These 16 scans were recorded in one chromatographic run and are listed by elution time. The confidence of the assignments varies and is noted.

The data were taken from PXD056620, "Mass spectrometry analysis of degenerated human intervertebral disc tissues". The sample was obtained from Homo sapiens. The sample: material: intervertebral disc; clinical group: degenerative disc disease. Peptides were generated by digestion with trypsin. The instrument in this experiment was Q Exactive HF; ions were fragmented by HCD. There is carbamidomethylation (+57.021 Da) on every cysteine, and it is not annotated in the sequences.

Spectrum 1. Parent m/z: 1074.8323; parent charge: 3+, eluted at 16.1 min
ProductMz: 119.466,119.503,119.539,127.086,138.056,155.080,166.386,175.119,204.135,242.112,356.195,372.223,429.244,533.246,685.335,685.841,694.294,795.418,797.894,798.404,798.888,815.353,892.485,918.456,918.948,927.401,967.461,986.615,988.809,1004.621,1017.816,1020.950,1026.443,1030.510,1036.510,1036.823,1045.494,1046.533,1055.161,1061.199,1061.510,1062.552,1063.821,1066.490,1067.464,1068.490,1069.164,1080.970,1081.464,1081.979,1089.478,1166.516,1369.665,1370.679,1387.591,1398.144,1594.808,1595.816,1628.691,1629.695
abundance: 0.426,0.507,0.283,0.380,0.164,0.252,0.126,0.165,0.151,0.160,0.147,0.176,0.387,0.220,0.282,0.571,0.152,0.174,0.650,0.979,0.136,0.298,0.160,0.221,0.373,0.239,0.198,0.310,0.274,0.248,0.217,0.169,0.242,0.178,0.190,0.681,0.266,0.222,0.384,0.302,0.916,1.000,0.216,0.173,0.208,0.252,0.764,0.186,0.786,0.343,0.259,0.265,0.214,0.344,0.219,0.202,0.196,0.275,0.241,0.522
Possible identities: {"DGSP(+15.99)GGKGDRGENGSP(+15.99)GAPGAP(+15.99)GHP(+15.99)GPP(+15.99)GPVGPAGK": "35%"}
Labelled peaks: 204.135: y2, 242.112: int P(+15.99)GA, 356.195: int P(+15.99)GGK, 372.223: y4, 429.244: y5, 533.246: int PGAP(+15.99)GH, 685.335: y15++, 694.294: b15++, 797.894: y18++, 892.485: y10, 918.456: y21++, 927.401: b21++, 1062.552: y12, 1069.164: p-NH3+++, 1080.970: b24++, 1369.665: y15, 1370.679: y15 isotope, 1387.591: b15, 1594.808: y18, 1595.816: y18 isotope, 1628.691: b18

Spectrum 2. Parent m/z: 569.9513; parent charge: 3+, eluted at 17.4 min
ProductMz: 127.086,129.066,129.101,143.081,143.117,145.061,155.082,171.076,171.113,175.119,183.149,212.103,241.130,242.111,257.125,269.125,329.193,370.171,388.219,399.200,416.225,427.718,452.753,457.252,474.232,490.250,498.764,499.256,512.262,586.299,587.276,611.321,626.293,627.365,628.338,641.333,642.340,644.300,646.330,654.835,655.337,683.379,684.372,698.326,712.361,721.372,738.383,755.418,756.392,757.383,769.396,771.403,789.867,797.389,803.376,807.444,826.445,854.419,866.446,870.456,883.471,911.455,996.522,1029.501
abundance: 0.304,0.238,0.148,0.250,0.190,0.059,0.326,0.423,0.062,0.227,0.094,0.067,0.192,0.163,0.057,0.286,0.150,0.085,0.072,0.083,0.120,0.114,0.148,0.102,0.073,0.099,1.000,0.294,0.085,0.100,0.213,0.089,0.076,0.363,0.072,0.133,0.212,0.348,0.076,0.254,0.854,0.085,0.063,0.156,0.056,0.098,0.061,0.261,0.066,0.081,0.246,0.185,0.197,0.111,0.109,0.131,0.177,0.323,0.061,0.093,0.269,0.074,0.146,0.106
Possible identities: {"GARGEP(+15.99)GGVGPIGP(+15.99)P(+15.99)GER": "55%"}
Labelled peaks: 129.066: b2, 175.119: y1, 399.200: b9++, 427.718: y8++, 474.232: y4, 587.276: y5, 626.293: y6-H2O, 644.300: y6, 698.326: b8, 757.383: y7, 769.396: a9, 797.389: b9, 854.419: b10, 911.455: y9

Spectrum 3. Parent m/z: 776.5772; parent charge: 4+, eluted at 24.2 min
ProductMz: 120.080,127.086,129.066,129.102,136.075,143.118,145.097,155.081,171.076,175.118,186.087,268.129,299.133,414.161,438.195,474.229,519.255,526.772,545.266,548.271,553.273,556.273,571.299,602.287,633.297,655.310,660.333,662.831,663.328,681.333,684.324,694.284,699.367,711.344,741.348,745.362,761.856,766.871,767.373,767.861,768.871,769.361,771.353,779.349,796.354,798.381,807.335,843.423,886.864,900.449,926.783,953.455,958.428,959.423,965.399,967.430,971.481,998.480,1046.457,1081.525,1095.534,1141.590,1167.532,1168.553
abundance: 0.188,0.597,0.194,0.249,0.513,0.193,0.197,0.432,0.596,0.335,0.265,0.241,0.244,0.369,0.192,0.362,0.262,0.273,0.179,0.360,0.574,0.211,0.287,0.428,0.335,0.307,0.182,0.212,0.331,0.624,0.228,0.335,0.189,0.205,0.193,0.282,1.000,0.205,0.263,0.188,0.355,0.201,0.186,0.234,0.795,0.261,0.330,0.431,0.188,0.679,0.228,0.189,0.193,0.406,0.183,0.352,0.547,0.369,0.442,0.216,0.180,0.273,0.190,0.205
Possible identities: {"CDN(+0.98)CRRPGGEPSPEGTTGQSYN(+0.98)QYSQR": "75%"}
Labelled peaks: 136.075: immonium Y, 175.118: y1, 553.273: y4, 663.328: y5-H2O, 681.333: y5, 694.284: b12++, 796.354: y6, 807.335: b14++, 959.423: y7, 965.399: b18++, 1046.457: y8

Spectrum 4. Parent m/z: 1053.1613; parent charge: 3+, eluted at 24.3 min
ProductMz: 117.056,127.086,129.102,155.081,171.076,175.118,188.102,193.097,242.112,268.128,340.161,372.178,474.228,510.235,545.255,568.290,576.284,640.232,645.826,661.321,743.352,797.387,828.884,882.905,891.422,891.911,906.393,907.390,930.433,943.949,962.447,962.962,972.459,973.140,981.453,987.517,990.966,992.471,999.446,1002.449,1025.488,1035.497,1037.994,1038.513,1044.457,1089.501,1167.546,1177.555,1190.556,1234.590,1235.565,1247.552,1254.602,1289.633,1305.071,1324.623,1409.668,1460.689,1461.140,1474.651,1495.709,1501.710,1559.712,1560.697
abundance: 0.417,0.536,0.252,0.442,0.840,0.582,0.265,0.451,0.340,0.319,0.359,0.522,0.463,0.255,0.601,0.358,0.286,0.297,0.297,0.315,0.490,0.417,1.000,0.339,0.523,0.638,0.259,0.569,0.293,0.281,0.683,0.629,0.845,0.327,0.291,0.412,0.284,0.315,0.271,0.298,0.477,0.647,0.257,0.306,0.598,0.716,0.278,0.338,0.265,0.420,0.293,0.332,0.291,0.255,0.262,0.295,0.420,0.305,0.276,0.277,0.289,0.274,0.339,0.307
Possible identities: {"GGAGPP(+15.99)GPEGGKGAAGPP(+15.99)GPP(+15.99)GAAGTP(+15.99)GLQGM(+15.99)P(+15.99)GER": "35%"}
Labelled peaks: 175.118: y1, 242.112: int P(+15.99)GA, 268.128: int GPP(+15.99), 340.161: b5, 474.228: y4, 510.235: b7, 545.255: y10++, 828.884: y17++, 962.447: y20++, 990.966: y21++, 1035.497: b13, 1089.501: y10, 1167.546: b29-H2O++, 1177.555: b15, 1190.556: y11, 1234.590: b16, 1247.552: y12, 1254.602: y13-CH4SO, 1324.623: y29++, 1409.668: y31++, 1495.709: y16-CH4SO, 1501.710: b19, 1559.712: y16

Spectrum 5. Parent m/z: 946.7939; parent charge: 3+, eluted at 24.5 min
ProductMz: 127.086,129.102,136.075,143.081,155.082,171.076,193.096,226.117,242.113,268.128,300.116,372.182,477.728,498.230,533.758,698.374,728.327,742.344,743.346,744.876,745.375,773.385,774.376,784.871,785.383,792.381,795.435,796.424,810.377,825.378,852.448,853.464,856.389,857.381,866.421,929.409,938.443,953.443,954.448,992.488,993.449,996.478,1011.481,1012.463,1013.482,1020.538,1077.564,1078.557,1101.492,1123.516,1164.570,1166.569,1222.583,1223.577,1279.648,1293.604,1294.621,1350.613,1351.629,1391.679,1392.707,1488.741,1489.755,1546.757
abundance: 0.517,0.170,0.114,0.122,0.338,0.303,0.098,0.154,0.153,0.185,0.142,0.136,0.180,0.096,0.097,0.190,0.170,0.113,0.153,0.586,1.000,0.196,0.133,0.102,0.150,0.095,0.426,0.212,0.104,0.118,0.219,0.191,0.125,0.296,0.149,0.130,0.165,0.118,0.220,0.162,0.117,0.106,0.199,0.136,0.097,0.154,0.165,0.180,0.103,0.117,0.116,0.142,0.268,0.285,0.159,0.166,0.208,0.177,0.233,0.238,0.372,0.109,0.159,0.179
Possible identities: {"GAP(+15.99)GEKGEGGPP(+15.99)GVAGPP(+15.99)GGSGPAGPP(+15.99)GPQGVK": "35%"}
Labelled peaks: 129.102: y1-H2O, 226.117: int AGP, 242.113: b3, 268.128: int GPP(+15.99), 300.116: int P(+15.99)GE, 698.374: y7, 742.344: b8, 744.876: y17++, 745.375: y17++ isotope, 773.385: y18++, 795.435: y8, 852.448: y9, 856.389: b10, 866.421: y30+++, 953.443: b11, 1013.482: b25-H2O++, 1020.538: y11, 1077.564: y12, 1123.516: b13, 1222.583: b14, 1223.577: b14 isotope, 1293.604: b15, 1350.613: b16, 1391.679: y16, 1488.741: y17, 1489.755: y17 isotope

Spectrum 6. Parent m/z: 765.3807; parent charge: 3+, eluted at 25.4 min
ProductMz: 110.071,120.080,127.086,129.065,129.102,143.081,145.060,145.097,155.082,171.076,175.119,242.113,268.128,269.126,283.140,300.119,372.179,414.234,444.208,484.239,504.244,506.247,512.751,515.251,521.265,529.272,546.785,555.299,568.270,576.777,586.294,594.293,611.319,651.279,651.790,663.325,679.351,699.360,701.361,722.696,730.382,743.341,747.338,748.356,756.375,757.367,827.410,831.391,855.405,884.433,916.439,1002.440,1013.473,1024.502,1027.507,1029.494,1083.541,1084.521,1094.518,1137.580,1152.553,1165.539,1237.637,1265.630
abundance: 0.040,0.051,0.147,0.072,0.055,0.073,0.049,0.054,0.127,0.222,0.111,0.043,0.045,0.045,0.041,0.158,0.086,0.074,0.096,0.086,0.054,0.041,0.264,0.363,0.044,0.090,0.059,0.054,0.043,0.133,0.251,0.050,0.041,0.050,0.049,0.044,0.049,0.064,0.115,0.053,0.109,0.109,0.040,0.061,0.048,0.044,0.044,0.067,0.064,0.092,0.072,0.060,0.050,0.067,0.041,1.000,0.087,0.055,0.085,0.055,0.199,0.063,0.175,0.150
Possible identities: unknown

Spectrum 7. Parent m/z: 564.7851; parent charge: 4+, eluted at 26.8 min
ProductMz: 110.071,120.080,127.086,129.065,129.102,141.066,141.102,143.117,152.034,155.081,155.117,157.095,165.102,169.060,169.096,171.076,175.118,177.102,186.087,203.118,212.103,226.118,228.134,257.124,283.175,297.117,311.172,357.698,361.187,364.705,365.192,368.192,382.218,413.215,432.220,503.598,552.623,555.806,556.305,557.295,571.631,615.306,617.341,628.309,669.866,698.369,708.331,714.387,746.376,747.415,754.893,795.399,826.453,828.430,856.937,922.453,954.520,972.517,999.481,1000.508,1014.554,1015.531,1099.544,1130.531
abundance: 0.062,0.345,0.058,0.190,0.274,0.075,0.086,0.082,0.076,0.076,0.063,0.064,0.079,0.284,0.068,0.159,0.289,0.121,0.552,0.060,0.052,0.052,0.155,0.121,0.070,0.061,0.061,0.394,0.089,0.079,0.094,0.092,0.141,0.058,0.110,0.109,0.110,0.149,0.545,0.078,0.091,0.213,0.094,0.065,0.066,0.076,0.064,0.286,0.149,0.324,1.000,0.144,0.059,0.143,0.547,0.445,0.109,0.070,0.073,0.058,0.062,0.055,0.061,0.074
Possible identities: {"GQAGVMGFP(+15.99)GPKGAAGE(+14.02)PGKAGER": "40%"}
Labelled peaks: 120.080: immonium F, 127.086: int GP-CO, 129.065: int AG, 129.102: int GV-CO, 155.081: int GP, 157.095: int GV, 169.060: b2-NH3, 171.076: int P(+15.99)G, 175.118: y1, 186.087: b2, 228.134: int AGV, 257.124: b3, 283.175: int GPK, 297.117: b4-NH3, 357.698: y7++, 361.187: y3, 413.215: b5, 432.220: y4, 503.598: y16+++, 552.623: y17+++, 557.295: y12++, 571.631: y18+++, 615.306: y19+++, 617.341: y6, 669.866: y14++, 698.369: y15++, 714.387: y7, 746.376: y16-NH3++, 754.893: y16++, 828.430: y17++, 856.937: y18++, 922.453: y19++, 1000.508: y21++

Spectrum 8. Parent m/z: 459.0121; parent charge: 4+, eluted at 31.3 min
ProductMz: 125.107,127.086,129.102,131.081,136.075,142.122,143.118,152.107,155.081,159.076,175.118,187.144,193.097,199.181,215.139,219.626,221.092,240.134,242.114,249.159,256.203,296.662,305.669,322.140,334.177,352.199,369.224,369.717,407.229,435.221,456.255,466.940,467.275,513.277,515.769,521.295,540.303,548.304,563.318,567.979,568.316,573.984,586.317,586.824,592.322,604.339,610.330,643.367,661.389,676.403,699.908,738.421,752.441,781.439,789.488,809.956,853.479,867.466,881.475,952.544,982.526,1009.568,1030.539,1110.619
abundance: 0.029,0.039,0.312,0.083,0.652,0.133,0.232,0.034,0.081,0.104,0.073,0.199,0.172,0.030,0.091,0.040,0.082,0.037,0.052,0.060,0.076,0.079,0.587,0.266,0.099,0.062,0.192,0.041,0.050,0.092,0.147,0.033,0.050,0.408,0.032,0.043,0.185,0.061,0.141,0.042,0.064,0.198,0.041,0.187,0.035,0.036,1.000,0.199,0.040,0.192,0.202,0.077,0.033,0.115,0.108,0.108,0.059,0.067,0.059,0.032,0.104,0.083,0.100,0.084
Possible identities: {"ITGYIIK(+14.02)YEKPGSPPR": "90%"}
Intensity explained: 79% | Protein: Fibronectin (FN1, P02751) | Position in protein: 2021-2036 | Order not fixed by the main ion series: G3-Y4
Labelled peaks: 127.086: int PG-CO, 131.081: int TG-CO, 136.075: immonium Y, 155.081: int PG, 159.076: int TG, 175.118: y1, 187.144: a2, 193.097: int GY-CO, 215.139: b2, 219.626: y4-H2O++, 221.092: int GY, 242.114: int PGS, 256.203: int IK(+14.02), 296.662: y6-H2O++, 305.669: y6++, 322.140: int TGY, 334.177: int GYI, 352.199: y3-NH3, 369.224: y3, 369.717: y7++, 407.229: a4, 435.221: b4, 456.255: y4, 466.940: y12+++, 467.275: y12+++ isotope, 513.277: y5, 515.769: y9++, 521.295: b14+++, 540.303: y14+++, 548.304: b5, 563.318: int K(+14.02)YEK, 573.984: y15+++, 586.824: y10++, 592.322: y6-H2O, 610.330: y6, 643.367: y11++, 661.389: b6, 699.908: y12++, 738.421: y7, 781.439: b14++, 809.956: y14++, 867.466: y8, 1030.539: y9

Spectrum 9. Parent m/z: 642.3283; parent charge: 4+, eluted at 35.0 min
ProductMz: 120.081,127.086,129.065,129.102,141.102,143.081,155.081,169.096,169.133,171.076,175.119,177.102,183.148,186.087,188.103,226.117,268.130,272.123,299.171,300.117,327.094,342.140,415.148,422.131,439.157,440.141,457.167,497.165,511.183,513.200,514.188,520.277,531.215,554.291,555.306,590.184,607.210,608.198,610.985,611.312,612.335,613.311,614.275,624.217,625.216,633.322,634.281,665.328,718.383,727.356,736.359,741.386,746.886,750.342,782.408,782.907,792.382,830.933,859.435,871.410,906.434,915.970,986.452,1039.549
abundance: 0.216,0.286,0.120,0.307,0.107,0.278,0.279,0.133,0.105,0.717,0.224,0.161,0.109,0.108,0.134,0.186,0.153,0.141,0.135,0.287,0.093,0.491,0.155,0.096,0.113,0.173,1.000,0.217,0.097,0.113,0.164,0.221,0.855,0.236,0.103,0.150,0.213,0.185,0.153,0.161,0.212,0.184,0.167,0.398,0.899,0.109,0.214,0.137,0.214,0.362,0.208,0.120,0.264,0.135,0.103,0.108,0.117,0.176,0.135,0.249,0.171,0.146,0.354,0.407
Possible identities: {"VGPP(+15.99)GP(+15.99)AGAP(+15.99)GPAGPLGEP(+15.99)GKEGPP(+15.99)GLR": "20%", "VGP(+15.99)P(+15.99)GPAGAP(+15.99)GPAGPLGEP(+15.99)GKEGPP(+15.99)GLR": "20%"}
Positional isomers that this scan does not fully resolve.
Labelled peaks for the first candidate: 129.102: a2, 175.119: y1, 226.117: int GPA, 268.130: int GPP(+15.99), 299.171: int P(+15.99)GK, 300.117: int GEP(+15.99), 520.277: y10++, 554.291: y17+++, 610.985: y19+++, 612.335: y6, 613.311: y12++, 665.328: b8, 718.383: y14++, 736.359: b9, 741.386: y7, 746.886: y15++, 782.408: y16++, 782.907: y16++ isotope, 830.933: y17++, 859.435: y18++, 906.434: b11, 915.970: y19++, 1039.549: y10

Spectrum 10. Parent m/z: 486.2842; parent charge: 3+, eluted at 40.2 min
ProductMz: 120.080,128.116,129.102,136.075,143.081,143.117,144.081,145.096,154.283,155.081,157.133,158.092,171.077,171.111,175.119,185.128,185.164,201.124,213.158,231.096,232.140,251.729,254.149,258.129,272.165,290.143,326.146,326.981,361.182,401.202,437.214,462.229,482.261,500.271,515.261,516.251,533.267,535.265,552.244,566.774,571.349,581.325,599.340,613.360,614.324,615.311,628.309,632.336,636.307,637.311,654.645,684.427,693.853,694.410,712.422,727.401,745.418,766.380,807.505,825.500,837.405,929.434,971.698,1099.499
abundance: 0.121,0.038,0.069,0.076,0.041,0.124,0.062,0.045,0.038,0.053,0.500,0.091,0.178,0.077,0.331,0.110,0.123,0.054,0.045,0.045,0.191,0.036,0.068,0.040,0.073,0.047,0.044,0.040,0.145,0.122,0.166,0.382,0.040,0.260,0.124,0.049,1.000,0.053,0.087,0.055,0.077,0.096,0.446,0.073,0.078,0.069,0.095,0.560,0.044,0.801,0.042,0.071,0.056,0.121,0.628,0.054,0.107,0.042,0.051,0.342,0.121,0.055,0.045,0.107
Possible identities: {"EK(+14.02)EVVLLVATEGR": "75%", "E(+14.02)KEVVLLVATEGR": "10%"}
Positional isomers that this scan does not fully resolve.
Protein: Aggrecan core protein (ACAN, P16112) | Position in protein: 81-93
Labelled peaks for the first candidate: 143.117: int VA-CO, 158.092: y1-NH3, 171.111: int VA, 175.119: y1, 185.164: int VL-CO, 213.158: int VL, 231.096: int TE, 232.140: y2, 254.149: b2-H2O, 258.129: y5-H2O++, 361.182: y3, 401.202: b3, 462.229: y4, 482.261: b4-H2O, 500.271: b4, 515.261: y5-H2O, 533.267: y5, 581.325: b5-H2O, 599.340: b5, 613.360: b11++, 614.324: y6-H2O, 615.311: y6-NH3, 632.336: y6, 684.427: a6, 694.410: b6-H2O, 712.422: b6, 727.401: y7-H2O, 745.418: y7, 825.500: b7

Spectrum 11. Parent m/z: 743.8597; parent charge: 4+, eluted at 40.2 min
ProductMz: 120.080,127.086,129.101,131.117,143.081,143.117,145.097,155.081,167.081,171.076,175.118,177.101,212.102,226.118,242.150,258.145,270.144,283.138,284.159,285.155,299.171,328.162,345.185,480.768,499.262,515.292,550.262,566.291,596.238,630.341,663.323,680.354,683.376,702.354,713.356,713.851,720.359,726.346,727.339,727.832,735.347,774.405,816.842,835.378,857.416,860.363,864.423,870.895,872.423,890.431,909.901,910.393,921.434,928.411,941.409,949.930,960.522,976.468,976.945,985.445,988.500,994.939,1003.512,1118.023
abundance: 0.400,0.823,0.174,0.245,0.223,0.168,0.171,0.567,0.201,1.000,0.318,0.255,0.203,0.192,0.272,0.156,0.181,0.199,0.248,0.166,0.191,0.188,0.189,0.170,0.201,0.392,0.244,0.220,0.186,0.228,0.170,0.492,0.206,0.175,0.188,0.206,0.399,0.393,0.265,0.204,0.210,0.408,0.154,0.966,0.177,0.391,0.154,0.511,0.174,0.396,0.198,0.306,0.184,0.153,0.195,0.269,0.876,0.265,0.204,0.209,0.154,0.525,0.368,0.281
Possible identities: {"GPP(+15.99)GPQGLP(+15.99)GLAGTAGEPGRDGNP(+15.99)GSDGLP(+15.99)GR": "15%", "GPP(+15.99)GPQGLP(+15.99)GLAGTAGEP(+15.99)GRDGNPGSDGLP(+15.99)GR": "15%"}
Positional isomers that this scan does not fully resolve.
Labelled peaks for the first candidate: 127.086: a2, 155.081: b2, 175.118: y1, 242.150: int GLA, 283.138: int GPQ, 284.159: int GLP(+15.99), 299.171: int QGL, 328.162: y3-NH3, 345.185: y3, 515.292: y5, 550.262: b6, 566.291: int P(+15.99)GPQGL, 702.354: b8-H2O, 720.359: b8, 835.378: y17++, 870.895: y18++, 872.423: b10-H2O, 890.431: b10, 941.409: y20-NH3++, 949.930: y20++, 976.945: y21-NH3++, 985.445: y21++, 1003.512: b11, 1118.023: y24-H2O++

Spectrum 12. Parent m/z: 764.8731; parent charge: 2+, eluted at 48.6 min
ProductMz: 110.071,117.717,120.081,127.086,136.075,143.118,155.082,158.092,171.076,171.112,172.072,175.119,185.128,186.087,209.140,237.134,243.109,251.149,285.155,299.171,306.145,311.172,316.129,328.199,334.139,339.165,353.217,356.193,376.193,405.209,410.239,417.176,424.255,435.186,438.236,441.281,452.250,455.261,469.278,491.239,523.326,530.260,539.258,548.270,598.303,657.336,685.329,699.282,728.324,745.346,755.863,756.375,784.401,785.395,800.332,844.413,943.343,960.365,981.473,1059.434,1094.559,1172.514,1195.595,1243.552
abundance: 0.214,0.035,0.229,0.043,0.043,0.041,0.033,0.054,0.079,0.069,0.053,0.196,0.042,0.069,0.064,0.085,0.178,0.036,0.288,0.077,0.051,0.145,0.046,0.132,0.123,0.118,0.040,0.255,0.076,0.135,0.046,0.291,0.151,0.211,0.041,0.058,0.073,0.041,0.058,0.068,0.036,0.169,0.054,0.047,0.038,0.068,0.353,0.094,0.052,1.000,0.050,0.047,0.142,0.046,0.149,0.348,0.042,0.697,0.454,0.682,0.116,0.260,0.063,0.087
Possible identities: {"(+27.99)-GTFTLHVPQDTER": "85%"}
Intensity explained: 51% | Protein: Cartilage intermediate layer protein 1 (CILP, O75339) | Position in protein: 524-536 | Order not fixed by the main ion series: G1-F3, P8-D10, T11-E12
Labelled peaks: 110.071: immonium H, 120.081: immonium F, 158.092: y1-NH3, 175.119: y1, 209.140: int HV-CO, 237.134: int HV, 251.149: int LH, 306.145: a3, 316.129: b3-H2O, 334.139: b3, 405.209: y3, 417.176: b4-H2O, 435.186: b4, 491.239: y8++, 530.260: b5-H2O, 548.270: b5, 598.303: y10++, 657.336: a6, 685.329: b6, 728.324: y6-NH3, 745.346: y6, 755.863: p-H2O++, 784.401: b7, 844.413: y7, 981.473: y8, 1094.559: y9, 1195.595: y10

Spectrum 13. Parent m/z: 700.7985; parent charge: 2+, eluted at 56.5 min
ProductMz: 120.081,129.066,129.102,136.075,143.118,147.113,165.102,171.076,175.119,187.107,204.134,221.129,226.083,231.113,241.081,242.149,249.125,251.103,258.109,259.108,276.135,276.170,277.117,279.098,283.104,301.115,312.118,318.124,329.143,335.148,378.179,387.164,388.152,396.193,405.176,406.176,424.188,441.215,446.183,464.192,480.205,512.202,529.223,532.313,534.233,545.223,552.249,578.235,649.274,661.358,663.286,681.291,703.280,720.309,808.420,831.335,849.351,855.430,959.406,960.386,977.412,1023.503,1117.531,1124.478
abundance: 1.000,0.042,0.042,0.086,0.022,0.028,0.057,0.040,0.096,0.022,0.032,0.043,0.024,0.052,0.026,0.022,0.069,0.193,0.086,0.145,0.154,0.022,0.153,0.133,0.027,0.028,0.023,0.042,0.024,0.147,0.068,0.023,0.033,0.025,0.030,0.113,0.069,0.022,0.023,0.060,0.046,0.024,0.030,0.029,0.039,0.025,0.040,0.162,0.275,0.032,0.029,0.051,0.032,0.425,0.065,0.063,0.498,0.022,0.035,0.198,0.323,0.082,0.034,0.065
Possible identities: {"(+27.99)-FTFQEAANECR": "85%"}
Intensity explained: 76% | Protein: Aggrecan core protein (ACAN, P16112) | Position in protein: 264-274 | Order not fixed by the main ion series: F1-T2
Labelled peaks: 120.081: immonium F, 175.119: y1, 249.125: a2, 258.109: int QE, 259.108: b2-H2O, 276.135: int FQ, 277.117: b2, 318.124: y2-NH3, 329.143: int QEA, 335.148: y2, 387.164: int FQE-H2O, 396.193: a3, 405.176: int FQE, 406.176: b3-H2O, 424.188: b3, 446.183: y3-H2O, 464.192: y3, 480.205: y8-H2O++, 534.233: b4-H2O, 552.249: b4, 578.235: y4, 649.274: y5, 681.291: b5, 703.280: y6-NH3, 720.309: y6, 831.335: y7-H2O, 849.351: y7, 959.406: y8-H2O, 960.386: y8-NH3, 977.412: y8, 1124.478: y9

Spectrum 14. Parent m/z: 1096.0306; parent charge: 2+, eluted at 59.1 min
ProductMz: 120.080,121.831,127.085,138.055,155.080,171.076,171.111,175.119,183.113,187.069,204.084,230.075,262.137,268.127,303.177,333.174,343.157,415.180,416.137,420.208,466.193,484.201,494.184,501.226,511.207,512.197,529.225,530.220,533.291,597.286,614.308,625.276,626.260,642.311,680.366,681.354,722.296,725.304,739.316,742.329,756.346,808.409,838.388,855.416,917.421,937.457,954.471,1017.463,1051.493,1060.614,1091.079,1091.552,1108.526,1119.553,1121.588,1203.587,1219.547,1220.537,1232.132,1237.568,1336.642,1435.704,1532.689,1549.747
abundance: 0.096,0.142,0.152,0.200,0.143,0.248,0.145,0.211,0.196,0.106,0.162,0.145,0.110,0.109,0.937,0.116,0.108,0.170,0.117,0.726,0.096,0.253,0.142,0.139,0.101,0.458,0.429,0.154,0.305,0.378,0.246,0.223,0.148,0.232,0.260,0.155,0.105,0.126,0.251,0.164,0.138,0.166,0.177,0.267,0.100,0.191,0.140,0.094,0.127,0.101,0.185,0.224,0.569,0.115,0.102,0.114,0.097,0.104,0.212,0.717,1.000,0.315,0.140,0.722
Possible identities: {"LGEDNINVVEGNEQFISAS(+27.99)K": "90%"}
Intensity explained: 62% | Protein: Serine protease 1 (PRSS1, P00760) | Position in protein: 73-92 | Order not fixed by the main ion series: L1-G2, E3-D4, S19-K20
Labelled peaks: 120.080: immonium F, 171.111: b2, 187.069: int GE, 230.075: int DN, 262.137: y2, 333.174: y3, 343.157: int DNI, 415.180: b4, 416.137: int GEDN, 420.208: y4, 501.226: a5, 511.207: b5-H2O, 512.197: b5-NH3, 529.225: b5, 533.291: y5, 614.308: a6, 625.276: b6-NH3, 642.311: b6, 680.366: y6, 739.316: b7-NH3, 756.346: b7, 808.409: y7, 838.388: b8-NH3, 855.416: b8, 937.457: y8, 954.471: b9, 1051.493: y9, 1108.526: y10, 1219.547: y11-H2O, 1220.537: y11-NH3, 1237.568: y11, 1336.642: y12, 1435.704: y13, 1549.747: y14

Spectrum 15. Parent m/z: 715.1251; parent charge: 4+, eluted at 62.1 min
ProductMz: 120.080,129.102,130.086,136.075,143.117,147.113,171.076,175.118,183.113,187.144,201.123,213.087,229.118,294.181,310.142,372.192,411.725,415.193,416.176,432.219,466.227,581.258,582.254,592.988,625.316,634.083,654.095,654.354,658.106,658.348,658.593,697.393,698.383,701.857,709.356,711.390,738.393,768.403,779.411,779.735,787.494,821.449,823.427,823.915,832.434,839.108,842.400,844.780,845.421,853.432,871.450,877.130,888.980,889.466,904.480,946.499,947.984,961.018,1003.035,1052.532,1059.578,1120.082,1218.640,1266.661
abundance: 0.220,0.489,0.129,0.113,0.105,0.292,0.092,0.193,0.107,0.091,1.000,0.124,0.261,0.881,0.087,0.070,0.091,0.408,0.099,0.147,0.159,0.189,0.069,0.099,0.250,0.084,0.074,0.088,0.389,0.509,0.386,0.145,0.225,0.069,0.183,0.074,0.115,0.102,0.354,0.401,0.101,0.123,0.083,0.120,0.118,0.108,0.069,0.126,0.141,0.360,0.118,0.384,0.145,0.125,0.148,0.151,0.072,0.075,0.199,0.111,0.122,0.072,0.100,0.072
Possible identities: {"DLPPDTTLLDLQNNK(+14.02)ITEIKDGDFK": "85%"}
Intensity explained: 57% | Protein: Decorin (DCN, P07585) | Position in protein: 78-102 | Order not fixed by the main ion series: D1-L2, P4-T7, K15-I16, T17-E18, G22-D23
Labelled peaks: 120.080: immonium F, 129.102: y1-H2O, 130.086: y1-NH3, 147.113: y1, 201.123: a2, 213.087: int PD, 229.118: b2, 294.181: y2, 310.142: int PPD, 411.725: y7++, 416.176: int KDGD, 466.227: y4, 581.258: y5, 592.988: y15+++, 625.316: int PPDTTL, 654.354: y11++, 709.356: y6, 711.390: y12++, 768.403: y13++, 823.427: y14-H2O++, 823.915: y14-NH3++, 832.434: y14++, 844.780: y22+++, 853.432: b8, 877.130: y23+++, 888.980: y15++, 904.480: b24+++, 946.499: y16++, 1003.035: y17++, 1052.532: y9, 1059.578: y18++, 1266.661: y22++

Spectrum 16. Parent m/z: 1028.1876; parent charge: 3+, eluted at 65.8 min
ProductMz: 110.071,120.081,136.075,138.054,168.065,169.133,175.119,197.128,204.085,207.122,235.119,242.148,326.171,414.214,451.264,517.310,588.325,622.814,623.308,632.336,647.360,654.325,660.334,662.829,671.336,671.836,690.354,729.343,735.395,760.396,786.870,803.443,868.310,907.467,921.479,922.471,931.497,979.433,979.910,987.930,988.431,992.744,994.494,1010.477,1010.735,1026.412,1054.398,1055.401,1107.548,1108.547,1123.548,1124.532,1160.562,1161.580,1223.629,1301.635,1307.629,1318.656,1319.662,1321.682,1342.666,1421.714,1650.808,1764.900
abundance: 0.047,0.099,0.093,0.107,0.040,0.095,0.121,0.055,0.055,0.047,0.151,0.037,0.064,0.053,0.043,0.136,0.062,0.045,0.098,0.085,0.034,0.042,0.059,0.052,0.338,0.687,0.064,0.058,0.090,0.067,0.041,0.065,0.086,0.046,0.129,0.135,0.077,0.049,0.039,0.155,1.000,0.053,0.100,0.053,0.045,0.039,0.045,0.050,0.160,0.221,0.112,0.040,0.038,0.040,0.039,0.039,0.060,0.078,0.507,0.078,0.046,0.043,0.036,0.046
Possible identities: {"IHYLYLQN(+0.98)NFITELPVESFQN(+0.98)ATGLR": "50%", "IHYLYLQNN(+0.98)FITELPVESFQN(+0.98)ATGLR": "45%"}
Positional isomers that this scan does not fully resolve.
Protein: Prolargin (PRELP, P51888) | Position in protein: 104-129
Labelled peaks for the first candidate: 110.071: immonium H, 120.081: immonium F, 136.075: immonium Y, 175.119: y1, 326.171: int PVE, 414.214: b3, 517.310: y5, 632.336: y6, 654.325: b10++, 660.334: y12++, 690.354: b5, 760.396: y7, 803.443: b6, 907.467: y8, 922.471: b15-NH3++, 931.497: b7, 994.494: y9, 1123.548: y10, 1160.562: b9, 1301.635: y12-H2O, 1307.629: b10, 1319.662: y12, 1650.808: b13